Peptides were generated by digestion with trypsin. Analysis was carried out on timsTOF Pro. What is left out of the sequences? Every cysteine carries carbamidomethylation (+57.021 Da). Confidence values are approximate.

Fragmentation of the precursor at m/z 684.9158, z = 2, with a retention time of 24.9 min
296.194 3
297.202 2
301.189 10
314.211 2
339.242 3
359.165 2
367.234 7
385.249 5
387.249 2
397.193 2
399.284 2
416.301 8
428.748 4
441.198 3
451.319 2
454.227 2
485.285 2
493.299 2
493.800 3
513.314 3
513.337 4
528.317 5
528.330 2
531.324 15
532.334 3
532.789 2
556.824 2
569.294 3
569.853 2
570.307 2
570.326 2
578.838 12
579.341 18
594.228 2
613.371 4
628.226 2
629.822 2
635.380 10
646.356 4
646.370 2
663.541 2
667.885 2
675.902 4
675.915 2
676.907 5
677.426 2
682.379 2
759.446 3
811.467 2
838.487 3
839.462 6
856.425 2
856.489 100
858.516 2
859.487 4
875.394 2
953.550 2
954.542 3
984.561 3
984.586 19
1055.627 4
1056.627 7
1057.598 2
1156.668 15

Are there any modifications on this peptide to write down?
No.

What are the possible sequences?
VITAKPLDDKLR (0.99)

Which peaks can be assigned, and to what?
  296.19 b3-H2O
  301.19 int. TAK
  314.21 b3
  339.24 int. KPL
  367.23 b4-H2O
  385.25 b4
  416.30 y3
  428.75 y7^2
  441.20 int. PLDD
  513.31 y4-H2O
  513.34 b5
  528.32 y9^2
  531.32 y4
  569.29 int. PLDDK
  570.33 y10-NH3^2
  578.84 y10^2
  635.38 y11^2
  646.36 y5
  675.92 p-H2O^2
  682.38 int. PLDDKL
  759.45 y6
  838.49 b8
  839.46 y7-NH3
  856.49 y7
  984.59 y8
  1055.63 y9
  1156.67 y10

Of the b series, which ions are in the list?
b3, b4, b5 and b8.